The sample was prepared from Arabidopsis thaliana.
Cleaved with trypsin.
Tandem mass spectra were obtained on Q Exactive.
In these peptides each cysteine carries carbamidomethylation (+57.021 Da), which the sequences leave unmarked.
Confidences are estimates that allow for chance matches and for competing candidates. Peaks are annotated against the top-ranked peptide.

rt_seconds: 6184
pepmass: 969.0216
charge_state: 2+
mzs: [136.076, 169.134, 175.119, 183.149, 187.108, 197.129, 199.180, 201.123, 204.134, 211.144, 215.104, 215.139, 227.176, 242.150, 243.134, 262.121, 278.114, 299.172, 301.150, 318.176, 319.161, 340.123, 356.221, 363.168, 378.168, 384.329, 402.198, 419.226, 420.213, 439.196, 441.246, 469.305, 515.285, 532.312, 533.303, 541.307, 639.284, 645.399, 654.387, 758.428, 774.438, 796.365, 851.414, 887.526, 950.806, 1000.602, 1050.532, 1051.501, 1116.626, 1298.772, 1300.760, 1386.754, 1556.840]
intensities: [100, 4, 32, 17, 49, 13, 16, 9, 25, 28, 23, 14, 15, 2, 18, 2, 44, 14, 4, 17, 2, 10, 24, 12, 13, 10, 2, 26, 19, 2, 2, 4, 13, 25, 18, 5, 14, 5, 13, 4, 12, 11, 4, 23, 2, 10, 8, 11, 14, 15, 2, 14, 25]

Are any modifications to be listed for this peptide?
No reportable modification.

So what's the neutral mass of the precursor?
The expression (m/z − 1.00728) × 2 evaluates to 1936.029 Da.

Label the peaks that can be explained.
y_2	204.134
y_3	318.176
y_4	419.226
y_5	532.312
y_6	645.399
y_7	774.438
y_8	887.526
y_9	1000.602
y_12	1298.772
b_2	215.104
b_3	378.168
b_5	639.284
b_9	1050.532
y_3-NH3	301.150
y_4-NH3	402.198
y_5-NH3	515.285
a_2	187.108
int. LT-H2O	197.129
int. LI-CO	199.180
int. LT	215.139
int. LI	227.176
int. QL	242.150
int. LE	243.134
int. NF	262.121
int. YN	278.114
int. GQL	299.172
int. ILE	356.221
int. LILE	469.305
imm. Y	136.076

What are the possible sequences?
DVYNFGQLILEILTNGK
Match confidence: very strong, 99%

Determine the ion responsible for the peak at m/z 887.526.
m/z 887.526 represents y_8, namely the last 8 residues (LEILTNGK), charge 1+.

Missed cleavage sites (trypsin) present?
The peptide contains none.